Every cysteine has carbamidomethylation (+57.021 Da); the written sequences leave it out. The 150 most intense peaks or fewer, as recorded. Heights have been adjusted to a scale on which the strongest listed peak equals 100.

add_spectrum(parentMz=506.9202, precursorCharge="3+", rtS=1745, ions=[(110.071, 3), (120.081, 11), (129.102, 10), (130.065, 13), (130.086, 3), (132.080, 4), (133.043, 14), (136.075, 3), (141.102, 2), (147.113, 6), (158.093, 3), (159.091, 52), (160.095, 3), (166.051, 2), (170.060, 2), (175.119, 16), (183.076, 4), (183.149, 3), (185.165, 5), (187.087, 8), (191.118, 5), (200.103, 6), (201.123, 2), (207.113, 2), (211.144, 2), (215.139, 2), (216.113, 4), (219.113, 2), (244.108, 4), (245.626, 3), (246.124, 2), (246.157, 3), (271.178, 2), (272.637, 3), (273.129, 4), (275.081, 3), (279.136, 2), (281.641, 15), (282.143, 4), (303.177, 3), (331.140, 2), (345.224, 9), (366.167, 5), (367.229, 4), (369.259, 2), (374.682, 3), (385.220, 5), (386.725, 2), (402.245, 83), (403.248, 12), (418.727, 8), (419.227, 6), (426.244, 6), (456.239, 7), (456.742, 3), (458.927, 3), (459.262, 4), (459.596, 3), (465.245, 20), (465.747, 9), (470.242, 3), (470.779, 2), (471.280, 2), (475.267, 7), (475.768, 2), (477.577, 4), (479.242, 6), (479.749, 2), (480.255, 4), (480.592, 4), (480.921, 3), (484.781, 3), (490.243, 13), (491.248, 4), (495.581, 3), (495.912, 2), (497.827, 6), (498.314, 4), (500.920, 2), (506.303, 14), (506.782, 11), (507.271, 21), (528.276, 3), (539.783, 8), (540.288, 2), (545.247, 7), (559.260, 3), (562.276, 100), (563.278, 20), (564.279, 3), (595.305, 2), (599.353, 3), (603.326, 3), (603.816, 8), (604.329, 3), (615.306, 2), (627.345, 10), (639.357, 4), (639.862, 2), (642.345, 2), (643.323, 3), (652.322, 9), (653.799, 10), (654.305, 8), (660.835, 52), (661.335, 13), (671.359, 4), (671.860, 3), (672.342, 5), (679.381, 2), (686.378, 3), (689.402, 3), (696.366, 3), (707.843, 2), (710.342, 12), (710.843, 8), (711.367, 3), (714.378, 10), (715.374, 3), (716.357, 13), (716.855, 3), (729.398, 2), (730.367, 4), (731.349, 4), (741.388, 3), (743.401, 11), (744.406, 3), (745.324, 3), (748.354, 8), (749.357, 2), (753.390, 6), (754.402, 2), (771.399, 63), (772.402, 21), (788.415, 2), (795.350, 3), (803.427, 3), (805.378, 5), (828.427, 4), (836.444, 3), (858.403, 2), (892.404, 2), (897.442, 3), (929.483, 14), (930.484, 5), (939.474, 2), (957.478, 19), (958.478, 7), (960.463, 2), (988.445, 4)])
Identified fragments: 175.119 -> y_1, 345.224 -> y_3, 402.245 -> y_4, 562.276 -> y_5, 281.641 -> y_5++, 748.354 -> y_6, 374.682 -> y_6++, 805.378 -> y_7, 892.404 -> y_8, 653.799 -> y_11++, 710.342 -> y_12++, 369.259 -> b_3, 627.345 -> b_5, 714.378 -> b_6, 771.399 -> b_7, 957.478 -> b_8, 479.242 -> b_8++, 559.260 -> b_9++, 158.093 -> y_1-NH3, 271.178 -> y_2-NH3, 385.220 -> y_4-NH3, 545.247 -> y_5-NH3, 273.129 -> y_5-NH3++, 366.167 -> y_6-NH3++, 696.366 -> b_6-H2O, 753.390 -> b_7-H2O, 939.474 -> b_8-H2O, 470.242 -> b_8-H2O++, 185.165 -> a_2, 599.353 -> a_5, 686.378 -> a_6, 743.401 -> a_7, 929.483 -> a_8, 500.920 -> p-H2O+++, 216.113 -> int(GW-CO), 244.108 -> int(GW), 275.081 -> int(CGG), 331.140 -> int(SGW), 528.276 -> int(LREE), 133.043 -> immonium C(cam), 159.091 -> immonium W, 160.095 -> immonium W M+1, 282.143 -> y_5++ M+1, 403.248 -> y_4 M+1, 479.749 -> b_8++ M+1, 563.278 -> y_5 M+1, 564.279 -> y_5 M+2, 654.305 -> y_11++ M+1, 710.843 -> y_12++ M+1, 744.406 -> a_7 M+1, 749.357 -> y_6 M+1, 772.402 -> b_7 M+1, 930.484 -> a_8 M+1, 958.478 -> b_8 M+1
Peptide call: VLREESGWCGGLR
How sure: almost certain
Not ruled out: none
Mods: only the fixed ones
Chemical formula: C64H103N21O20S
Monoisotopic mass: 1517.7409 Da
Precursor error: -1.4 ppm
Neutral mass: 1517.739 Da
Residues whose order the peaks leave open: G11-L12

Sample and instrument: The sample: run type: standard. Precursors were fragmented using HCD. Origin: chemical peptide synthesis.